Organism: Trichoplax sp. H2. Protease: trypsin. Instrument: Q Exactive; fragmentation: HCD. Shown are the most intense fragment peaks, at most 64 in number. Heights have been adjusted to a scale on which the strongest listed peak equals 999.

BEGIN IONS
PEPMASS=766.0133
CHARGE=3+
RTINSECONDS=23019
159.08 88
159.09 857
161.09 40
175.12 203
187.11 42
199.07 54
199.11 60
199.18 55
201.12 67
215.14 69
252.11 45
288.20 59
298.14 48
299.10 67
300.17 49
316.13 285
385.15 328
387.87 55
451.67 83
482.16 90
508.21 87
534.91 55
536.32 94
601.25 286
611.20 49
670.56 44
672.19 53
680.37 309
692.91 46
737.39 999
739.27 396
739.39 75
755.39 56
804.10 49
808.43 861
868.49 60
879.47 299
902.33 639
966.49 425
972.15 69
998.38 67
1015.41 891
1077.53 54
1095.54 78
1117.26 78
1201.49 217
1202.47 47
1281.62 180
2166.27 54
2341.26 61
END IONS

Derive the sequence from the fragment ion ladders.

Neutral mass 2295.018 Da (precursor m/z 766.0133, 3+).

y series, C-terminal end first, starting from the mass of water plus a proton (19.018):
y1 175.12: +156.10 = R
y2 288.20: +113.08 = L/I
y4 536.32: +248.12 = possibly F + T (order not shown)
y6 680.37: +144.05 = possibly G + S (order not shown)
y7 737.39: +57.02 = G
y8 808.43: +71.04 = A
y9 879.47: +71.04 = A
y10 966.49: +87.02 = S
y11 1095.54: +129.05 = E
y12 1281.62: +186.08 = W
MH+ exceeds the last y ion by 1014.41, corresponding to a gap, not read here

Start at 1.007 (a proton) and follow the b series from the N-terminus:
b2 252.11: +251.10 = possibly H + N (order not shown)
b4 482.16: +230.05 = maybe D + D
b5 611.20: +129.04 = E
b6 739.27: +128.07 = Q
b7 902.33: +163.06 = Y
b8 1015.41: +113.08 = L/I
b9 1201.49: +186.08 = W

Result: [gap 251.10][gap 230.05]EQYLWESAAG[gap 144.05][gap 248.12]LR, incomplete where a mass is shown. Each L may be isoleucine.

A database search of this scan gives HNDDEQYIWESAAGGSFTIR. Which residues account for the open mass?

Gap 251.10 -> HN (251.102)
Gap 230.05 -> DD (230.054)
Gap 144.05 -> GS (144.053)
Gap 248.12 -> FT (248.116)
The peptide's calculated mass is 2295.019 Da.

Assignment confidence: confident
Peak identities: 175.12 = y1; 288.20 = y2; 536.32 = y4; 680.37 = y6; 737.39 = y7; 808.43 = y8; 879.47 = y9; 966.49 = y10; 1095.54 = y11; 1281.62 = y12; 252.11 = b2; 482.16 = b4; 611.20 = b5; 739.27 = b6; 902.33 = b7; 451.67 = b7 2+; 1015.41 = b8; 508.21 = b8 2+; 1201.49 = b9; 601.25 = b9 2+; 1077.53 = y11-H2O; 998.38 = b8-NH3; 159.08 = SA internal; 215.14 = TI internal; 300.17 = IW internal; 316.13 = WE internal; 159.09 = Imm-W